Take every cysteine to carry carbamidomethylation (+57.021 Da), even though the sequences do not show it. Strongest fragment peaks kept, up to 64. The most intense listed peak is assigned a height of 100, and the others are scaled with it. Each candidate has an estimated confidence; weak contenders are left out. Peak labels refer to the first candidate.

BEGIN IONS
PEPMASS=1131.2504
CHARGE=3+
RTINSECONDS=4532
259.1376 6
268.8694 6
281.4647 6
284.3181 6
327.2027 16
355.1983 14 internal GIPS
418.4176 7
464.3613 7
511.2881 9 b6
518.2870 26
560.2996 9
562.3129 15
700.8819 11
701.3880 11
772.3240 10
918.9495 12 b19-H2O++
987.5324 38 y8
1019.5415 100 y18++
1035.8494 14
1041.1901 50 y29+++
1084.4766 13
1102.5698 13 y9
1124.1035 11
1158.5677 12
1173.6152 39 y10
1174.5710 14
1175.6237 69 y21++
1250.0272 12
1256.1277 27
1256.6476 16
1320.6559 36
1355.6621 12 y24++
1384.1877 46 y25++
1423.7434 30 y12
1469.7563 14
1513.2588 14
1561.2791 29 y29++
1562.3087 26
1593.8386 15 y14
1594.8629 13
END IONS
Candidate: VGIPSGLGAECPSQPPLHGIHIADNNPFNLLR via the M+1 peak
Estimated probability: 0.90
Mods: only the fixed ones | Chemical formula: C150H236N44O44S | Explained intensity: 57% | Cleavages seen: 11 of 31 | Source protein: BCL11 transcription factor A (BCL11A, Q9H165) | Residues: 211-242 | Species: Homo sapiens | Precursor neutral mass: 3390.729 Da (M+1 peak) | Residues whose order the peaks leave open: V1-I3, P4-G6, A9-C11, P12-Q14, P15-H18, G19-I20, H21-I22, N25-R32

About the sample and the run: Organism: Homo sapiens. Sample details: strain: U2OS; treatment: untreated; time: 0 h; extract: His10-SUMO-2 conjugate purification (denaturing). Peptides were produced with trypsin as the protease. The method of fragmentation was HCD.